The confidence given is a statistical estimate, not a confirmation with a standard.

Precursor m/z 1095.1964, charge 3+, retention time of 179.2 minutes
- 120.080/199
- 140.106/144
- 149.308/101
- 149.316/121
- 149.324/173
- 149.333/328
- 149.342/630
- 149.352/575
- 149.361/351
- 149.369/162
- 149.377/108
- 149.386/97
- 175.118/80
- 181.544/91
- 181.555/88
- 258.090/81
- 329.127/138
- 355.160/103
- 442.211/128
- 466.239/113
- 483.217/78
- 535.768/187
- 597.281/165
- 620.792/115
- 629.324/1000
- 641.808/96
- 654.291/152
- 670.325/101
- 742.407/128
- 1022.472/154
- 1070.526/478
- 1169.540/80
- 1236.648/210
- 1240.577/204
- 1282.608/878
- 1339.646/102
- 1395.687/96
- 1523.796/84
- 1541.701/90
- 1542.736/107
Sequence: SQIHMPGVGDFAVSDISFLPDPC[+57.0215]ALPEQQK, 0.90
Precursor error: -0.5 ppm | Matched intensity: 59% | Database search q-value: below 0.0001 | Measured neutral mass: 3282.567 Da
Ions assigned:
- y5, 629.324
- y6, 742.407
- y9, 1070.526
- y9 2+, 535.768
- y11, 1282.608
- y11 2+, 641.808
- y12, 1395.687
- b4, 466.239
- b5, 597.281
- b10, 1022.472
- b11, 1169.540
- b12, 1240.577
- b12 2+, 620.792
- b13, 1339.646
- b13 2+, 670.325
- b15, 1541.701
- int PC[+57.0215], 258.090
- int PC[+57.0215]A, 329.127
- int PEQ, 355.160
- int PC[+57.0215]AL, 442.211
- int PEQQ, 483.217
- int PDPC[+57.0215]AL, 654.291
- Imm-F, 120.080

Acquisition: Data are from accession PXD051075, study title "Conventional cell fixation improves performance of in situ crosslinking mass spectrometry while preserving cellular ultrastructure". Species in the dataset: Escherichia coli and Homo sapiens. Conditions of this sample: strain: A549; material: cells; treatment: 4% formaldehyde fixation; dose: 1 mM labeling reagent; time: 30 min labeling; medium: Ham's F-12K with 10% FBS. Digestion protease: trypsin. Fragmentation: HCD; instrument: Orbitrap Eclipse.